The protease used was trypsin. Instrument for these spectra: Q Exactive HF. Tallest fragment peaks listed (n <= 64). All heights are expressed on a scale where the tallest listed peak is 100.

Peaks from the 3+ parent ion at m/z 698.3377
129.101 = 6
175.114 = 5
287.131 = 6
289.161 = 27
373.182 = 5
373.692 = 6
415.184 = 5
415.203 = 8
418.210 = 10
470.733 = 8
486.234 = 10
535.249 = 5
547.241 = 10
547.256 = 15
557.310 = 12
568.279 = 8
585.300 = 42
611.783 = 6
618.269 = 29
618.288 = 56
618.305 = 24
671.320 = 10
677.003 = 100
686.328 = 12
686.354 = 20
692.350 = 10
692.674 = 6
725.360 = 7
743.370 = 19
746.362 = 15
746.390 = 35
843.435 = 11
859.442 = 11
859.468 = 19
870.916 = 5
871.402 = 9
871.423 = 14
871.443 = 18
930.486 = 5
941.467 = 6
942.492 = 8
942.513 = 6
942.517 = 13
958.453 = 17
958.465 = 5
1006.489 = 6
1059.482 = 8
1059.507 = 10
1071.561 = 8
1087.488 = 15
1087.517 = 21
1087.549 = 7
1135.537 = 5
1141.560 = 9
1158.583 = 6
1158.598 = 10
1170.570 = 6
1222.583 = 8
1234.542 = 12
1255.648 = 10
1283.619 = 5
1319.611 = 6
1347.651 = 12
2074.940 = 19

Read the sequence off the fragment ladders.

Precursor at m/z 698.3377 and 3+, hence neutral mass 2091.991 Da.

y ions in order from the C-terminus, measured from water plus a proton (19.018):
y2 289.161: +270.143 = a gap that fits N + R (order open)
y3 418.210: +129.049 = E
y4 547.241: +129.031 = E
y5 618.288: +71.047 = A
y6 746.390: +128.102 = K
y7 859.468: +113.078 = L/I
y8 1006.489: +147.021 = M(+15.99)
y9 1135.537: +129.048 = E
y10 1222.583: +87.046 = S
Mass difference, last y ion to MH+: 870.42 = a gap, not read here

b ladder, starting at 1.007 for a proton, read from the N-terminus:
b ion 486.234: +485.227 = a gap, not read here
b ion 585.300: +99.066 = V
b ion 686.354: +101.054 = T
b ion 743.370: +57.016 = G
b ion 871.423: +128.053 = Q
b ion 958.465: +87.042 = S
b ion 1087.488: +129.023 = E
b ion 1234.542: +147.054 = M(+15.99)

From these steps alone: <485.227>VTGQSEM[Oxidation]LKAEE<270.143>. I and L are not distinguished.

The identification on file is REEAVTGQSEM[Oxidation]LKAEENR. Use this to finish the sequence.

485.227 = REEA (calculated 485.223)
270.143 = NR (calculated 270.144)
Total: 2091.985 Da calculated, 2091.991 Da from the precursor.

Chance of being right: 0.99
Ion assignments: {"289.161": "y2", "373.692": "y6++", "418.210": "y3", "470.733": "b9-H2O++", "486.234": "b4", "535.249": "b10-H2O++", "547.241": "y4", "557.310": "a5", "568.279": "y9++", "585.300": "b5", "611.783": "y10++", "618.288": "y5", "677.003": "parent-CH4SO+++", "686.354": "b6", "692.674": "parent-NH3+++", "725.360": "b7-H2O", "743.370": "b7", "746.390": "y6", "843.435": "a8", "859.468": "y7", "871.423": "b8", "958.465": "b9", "1006.489": "y8", "1059.507": "a10", "1087.488": "b10", "1135.537": "y9", "1158.583": "y10-CH4SO", "1222.583": "y10", "1234.542": "b11", "1283.619": "b12-CH4SO"}